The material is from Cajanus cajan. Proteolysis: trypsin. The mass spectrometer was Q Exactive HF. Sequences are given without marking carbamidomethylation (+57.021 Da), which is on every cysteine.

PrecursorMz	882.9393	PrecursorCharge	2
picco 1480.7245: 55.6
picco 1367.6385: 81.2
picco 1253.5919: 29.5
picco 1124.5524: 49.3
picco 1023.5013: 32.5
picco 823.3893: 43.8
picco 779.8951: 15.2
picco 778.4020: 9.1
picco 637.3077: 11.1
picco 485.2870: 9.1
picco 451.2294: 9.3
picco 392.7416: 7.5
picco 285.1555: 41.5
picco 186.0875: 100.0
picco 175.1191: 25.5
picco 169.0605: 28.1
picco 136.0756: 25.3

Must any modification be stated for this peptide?
Yes, modified as follows: deamidation on Q13.

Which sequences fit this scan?
GQVLNETSLWWFQ(+0.98)R (confidence 98%)

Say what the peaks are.
175.1191 (y1), 451.2294 (y3), 637.3077 (y4), 823.3893 (y5), 1023.5013 (y7), 1124.5524 (y8), 1253.5919 (y9), 1367.6385 (y10), 1480.7245 (y11), 186.0875 (b2), 285.1555 (b3), 169.0605 (b2-NH3)

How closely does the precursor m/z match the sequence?
A theoretical m/z of 882.9388 puts the error at +0.5 ppm.

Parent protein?
Phosphoribosylaminoimidazole-succinocarboxamide synthase, chloroplastic (KK1_005243, A0A151U044), residues 139 to 152.